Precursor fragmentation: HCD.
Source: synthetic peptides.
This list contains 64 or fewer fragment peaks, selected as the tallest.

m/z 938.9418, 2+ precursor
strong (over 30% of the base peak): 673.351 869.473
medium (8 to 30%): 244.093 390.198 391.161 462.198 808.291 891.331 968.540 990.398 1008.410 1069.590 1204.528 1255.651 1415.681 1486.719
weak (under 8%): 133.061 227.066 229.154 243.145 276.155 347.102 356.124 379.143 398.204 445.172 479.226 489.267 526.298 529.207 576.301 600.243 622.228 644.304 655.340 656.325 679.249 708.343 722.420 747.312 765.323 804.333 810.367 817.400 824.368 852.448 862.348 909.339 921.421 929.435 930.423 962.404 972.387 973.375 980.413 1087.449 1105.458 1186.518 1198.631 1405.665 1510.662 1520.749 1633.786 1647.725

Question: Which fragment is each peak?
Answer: y2 at 276.155, y3 at 390.198, y4 at 489.267, y5 at 576.301, y6 at 673.351, y8 at 869.473, y9 at 968.540, y10 at 1069.590, y11 at 1198.631, y12 at 1255.651, y13 at 1415.681, y13^2+ at 708.343, y14 at 1486.719, y15 at 1633.786, y15^2+ at 817.400, b2 at 244.093, b3 at 391.161, b4 at 462.198, b5 at 622.228, b6 at 679.249, b7 at 808.291, b8 at 909.339, b9 at 1008.410, b10 at 1105.458, b11 at 1204.528, y6-H2O at 655.340, y6-NH3 at 656.325, y8-NH3 at 852.448, b2-NH3 at 227.066, b4-NH3 at 445.172, b8-H2O at 891.331, b9-H2O at 990.398, b10-H2O at 1087.449, b11-H2O at 1186.518, a9 at 980.413, precursor-NH3^2+ at 930.423, int NK at 243.145, int C(cam)GE at 347.102, int FAC(cam) at 379.143, int PSVN at 398.204, int PSVNK at 526.298

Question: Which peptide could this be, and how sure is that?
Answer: DQFAC(cam)GETVPVPSVNKE
Certainty: 99%

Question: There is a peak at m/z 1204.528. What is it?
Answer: The ion at m/z 1204.528 is b11, corresponding to the first 11 residues (DQFACGETVPV), charge 1+.

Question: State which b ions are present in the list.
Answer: b2, b3, b4, b5, b6, b7, b8, b9, b10 and b11.

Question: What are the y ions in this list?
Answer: y2, y3, y4, y5, y6, y8, y9, y10, y11, y12, y13, y14 and y15.